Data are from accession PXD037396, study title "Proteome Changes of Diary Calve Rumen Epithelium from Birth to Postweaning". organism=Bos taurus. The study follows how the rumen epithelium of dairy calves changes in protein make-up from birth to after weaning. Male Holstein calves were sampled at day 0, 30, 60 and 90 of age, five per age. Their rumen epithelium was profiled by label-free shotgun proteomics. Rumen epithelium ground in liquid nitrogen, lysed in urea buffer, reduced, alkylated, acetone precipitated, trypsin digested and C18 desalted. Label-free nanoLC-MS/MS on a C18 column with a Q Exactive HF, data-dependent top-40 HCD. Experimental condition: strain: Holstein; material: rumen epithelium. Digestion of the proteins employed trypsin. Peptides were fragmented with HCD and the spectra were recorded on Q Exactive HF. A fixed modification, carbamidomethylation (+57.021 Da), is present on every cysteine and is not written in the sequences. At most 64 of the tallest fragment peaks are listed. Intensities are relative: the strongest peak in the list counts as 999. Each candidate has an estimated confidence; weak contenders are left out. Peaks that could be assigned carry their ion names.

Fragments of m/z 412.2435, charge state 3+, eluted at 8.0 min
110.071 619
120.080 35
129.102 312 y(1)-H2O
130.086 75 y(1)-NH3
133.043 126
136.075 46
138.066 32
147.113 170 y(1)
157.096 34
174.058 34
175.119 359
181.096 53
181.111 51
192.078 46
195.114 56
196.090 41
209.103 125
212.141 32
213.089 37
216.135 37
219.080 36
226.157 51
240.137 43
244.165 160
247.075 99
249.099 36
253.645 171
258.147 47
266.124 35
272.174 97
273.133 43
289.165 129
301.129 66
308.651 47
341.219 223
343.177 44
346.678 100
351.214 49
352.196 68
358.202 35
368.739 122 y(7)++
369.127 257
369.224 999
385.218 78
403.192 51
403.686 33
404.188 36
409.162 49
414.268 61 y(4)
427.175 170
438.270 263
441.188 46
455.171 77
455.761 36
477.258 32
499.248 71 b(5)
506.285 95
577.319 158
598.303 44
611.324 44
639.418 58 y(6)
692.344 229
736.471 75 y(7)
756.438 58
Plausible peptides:
  ASKPDPPKPVAK [moderate, 65%]
Observed mass: 1233.709 Da